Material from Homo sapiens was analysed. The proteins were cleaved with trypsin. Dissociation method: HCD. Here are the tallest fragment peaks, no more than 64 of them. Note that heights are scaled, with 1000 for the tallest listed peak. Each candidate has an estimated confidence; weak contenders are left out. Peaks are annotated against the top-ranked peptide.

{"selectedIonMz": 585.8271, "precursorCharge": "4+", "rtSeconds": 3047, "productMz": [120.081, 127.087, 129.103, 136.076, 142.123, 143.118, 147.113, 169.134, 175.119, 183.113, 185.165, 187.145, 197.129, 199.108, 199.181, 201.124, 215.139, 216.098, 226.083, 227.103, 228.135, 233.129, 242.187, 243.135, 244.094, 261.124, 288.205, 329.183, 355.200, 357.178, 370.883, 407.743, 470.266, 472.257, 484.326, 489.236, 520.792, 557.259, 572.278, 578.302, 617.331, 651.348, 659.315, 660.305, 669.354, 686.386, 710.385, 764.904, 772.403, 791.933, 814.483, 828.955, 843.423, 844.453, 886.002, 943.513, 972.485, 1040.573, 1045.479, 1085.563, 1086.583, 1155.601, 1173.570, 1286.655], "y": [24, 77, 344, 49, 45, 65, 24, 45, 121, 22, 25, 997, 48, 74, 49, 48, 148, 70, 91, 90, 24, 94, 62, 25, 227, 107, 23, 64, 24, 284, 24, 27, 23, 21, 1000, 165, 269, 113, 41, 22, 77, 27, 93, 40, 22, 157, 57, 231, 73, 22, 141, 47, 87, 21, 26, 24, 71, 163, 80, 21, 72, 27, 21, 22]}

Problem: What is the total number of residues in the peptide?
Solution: It has 20 residues.

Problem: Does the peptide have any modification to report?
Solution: No modification to report.

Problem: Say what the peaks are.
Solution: 136.076 is Y immonium; 175.119 is y1; 187.145 is a2; 197.129 is b2-H2O; 199.108 is internal PE-CO; 215.139 is b2; 216.098 is internal NE-CO; 226.083 is internal NE-H2O; 227.103 is internal PE; 228.135 is internal IN; 233.129 is internal PY-CO; 242.187 is internal LK; 243.135 is internal EI; 244.094 is internal NE; 261.124 is internal PY; 288.205 is y2; 329.183 is b3; 355.200 is internal PEK; 357.178 is internal INE; 407.743 is y7^2; 484.326 is y4; 489.236 is internal PYID; 520.792 is y9^2; 557.259 is internal PEKSD; 578.302 is y10^2; 669.354 is y6-NH3; 686.386 is y6; 764.904 is y13^2; 814.483 is y7; 828.955 is y14^2; 943.513 is y8; 1040.573 is y9; 1155.601 is y10

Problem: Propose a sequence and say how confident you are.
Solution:
- TINEILKPYIDPEKSDPVIR (0.99)

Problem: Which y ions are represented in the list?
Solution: y1, y2, y4, y6, y7, y8, y9, y10, y13 and y14.

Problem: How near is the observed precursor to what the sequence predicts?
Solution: The error is +2.4 ppm, given a calculated m/z of 585.8257.